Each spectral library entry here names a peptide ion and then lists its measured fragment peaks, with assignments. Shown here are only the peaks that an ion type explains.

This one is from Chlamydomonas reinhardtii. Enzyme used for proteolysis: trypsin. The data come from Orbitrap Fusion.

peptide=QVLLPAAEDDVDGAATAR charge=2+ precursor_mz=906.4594
200.139 145 a2
210.124 25 b2-H2O
228.134 214 b2
323.208 144 b3-H2O
324.191 80 b3-NH3
341.218 398 b3
426.306 22 a4
436.292 56 b4-H2O
454.300 56 b4
546.297 249 y6
661.330 18 y7
679.811 99 y14++
760.391 59 y8
875.417 52 y9
990.451 86 y10
1119.492 30 y11
1190.532 92 y12
1261.570 30 y13
1340.622 30 y14-H2O
1358.618 999 y14
1471.700 86 y15
1584.778 82 y16
How sure: almost certain

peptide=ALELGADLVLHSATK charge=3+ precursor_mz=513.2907
110.071 62 Imm-H
129.102 145 y1-H2O
130.086 58 y1-NH3
147.112 291 y1
157.133 999 a2
185.128 471 b2
242.149 43 int. LGA
244.092 197 int. GAD
314.169 51 b3
357.176 154 int. LGAD
406.230 195 y4
492.274 41 y9++
543.286 284 y5
556.305 61 y11++
556.810 66 y11++ iso1
656.370 404 y6
755.443 212 y7
868.524 119 y8
983.547 129 y9
1111.609 149 y11
How sure: almost certain

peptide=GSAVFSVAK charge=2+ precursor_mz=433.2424
72.081 556 Imm-V
84.081 97 Imm-K-NH3
117.066 376 a2
120.081 160 Imm-F
127.050 69 b2-H2O
129.102 170 y1-H2O
130.086 104 y1-NH3
131.081 83 int. SA-CO
143.118 399 int. AV-CO
145.061 302 b2
147.113 200 y1
159.076 33 int. SA
171.113 167 int. AV
187.107 22 int. SV
198.087 740 b3-H2O
200.138 96 y2-H2O
216.097 203 b3
218.149 415 y2
219.150 68 int. VF-CO
235.107 79 int. FS
247.142 24 int. VF
258.145 66 int. SAV
287.170 89 a4
297.155 23 b4-H2O
315.163 24 b4
316.165 260 int. VFS-H2O
317.216 153 y3
318.179 26 int. AVF
334.175 156 int. VFS
404.250 349 y4
405.211 104 int. SAVF
424.237 19 precursor-H2O++
551.317 999 y5
650.386 366 y6
721.421 177 y7
How sure: almost certain

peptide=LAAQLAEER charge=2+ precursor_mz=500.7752
157.134 593 a2
175.119 218 y1
185.128 492 b2
304.162 221 y2
364.191 208 y6-H2O++
433.204 138 y3
504.241 510 y4
617.325 893 y5
728.357 119 y6-NH3
745.384 334 y6
816.420 999 y7
887.458 374 y8
How sure: almost certain

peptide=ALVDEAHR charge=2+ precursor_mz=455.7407
110.071 76 Imm-H
157.134 896 a2
175.119 201 y1
185.128 448 b2
312.178 129 y2
314.146 147 y5++
363.680 285 y6++
383.215 229 y3
420.222 147 y7++
494.245 66 y4-H2O
512.257 555 y4
627.284 950 y5
726.353 999 y6
839.434 81 y7
How sure: almost certain

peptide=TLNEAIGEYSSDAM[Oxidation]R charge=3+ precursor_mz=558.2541
136.076 999 Imm-Y
187.144 497 a2
215.139 109 b2
315.129 266 int. NEA
329.193 161 y3-CH4SO
393.192 162 y3
444.220 134 y4-CH4SO
508.218 246 y4
511.251 98 b5-H2O
529.260 118 b5
531.252 189 y5-CH4SO
595.249 537 y5
618.284 447 y6-CH4SO
682.282 646 y6
781.350 115 y7-CH4SO
828.410 146 b8
845.345 157 y7
1031.409 150 y9
How sure: almost certain